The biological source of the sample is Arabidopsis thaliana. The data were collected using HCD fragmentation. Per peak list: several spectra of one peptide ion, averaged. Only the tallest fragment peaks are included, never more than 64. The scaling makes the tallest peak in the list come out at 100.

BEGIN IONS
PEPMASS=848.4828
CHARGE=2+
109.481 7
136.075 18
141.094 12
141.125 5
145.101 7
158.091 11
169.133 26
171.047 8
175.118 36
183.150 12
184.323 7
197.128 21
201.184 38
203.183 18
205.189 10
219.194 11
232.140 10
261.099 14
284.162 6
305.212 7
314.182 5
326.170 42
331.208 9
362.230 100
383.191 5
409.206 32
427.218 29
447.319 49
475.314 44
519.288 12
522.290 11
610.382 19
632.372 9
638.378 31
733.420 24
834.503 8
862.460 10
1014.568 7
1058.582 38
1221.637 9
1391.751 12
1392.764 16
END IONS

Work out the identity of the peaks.
175.118: y1 +R; 232.140: y2 +G; 331.208: y3 +V; 519.288: y5 +ST; 632.372: y6 +I; 733.420: y7 +T; 862.460: y8 +E; 1058.582: y10 +PV; 1221.637: y11 +Y; 362.230: b1 +[iTRAQ8plex]-G; 475.314: b2 +L; 638.378: b3 +Y; 834.503: b5 +PV; 158.091: y1-NH3; 314.182: y3-NH3; 447.319: a2; 610.382: a3; 169.133: int. PV-CO; 197.128: int. PV; 326.170: int. PVE; 427.218: int. PVET; 136.075: imm. Y; 305.212: cleaved tag

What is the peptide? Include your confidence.
[iTRAQ8plex]-GLYPVETISTVGR
Match probability: 99%

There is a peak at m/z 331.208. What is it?
m/z 331.208 corresponds to y3, i.e. the last 3 residues (VGR), charge 1+.

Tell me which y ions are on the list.
y1, y2, y3, y5, y6, y7, y8, y10 and y11.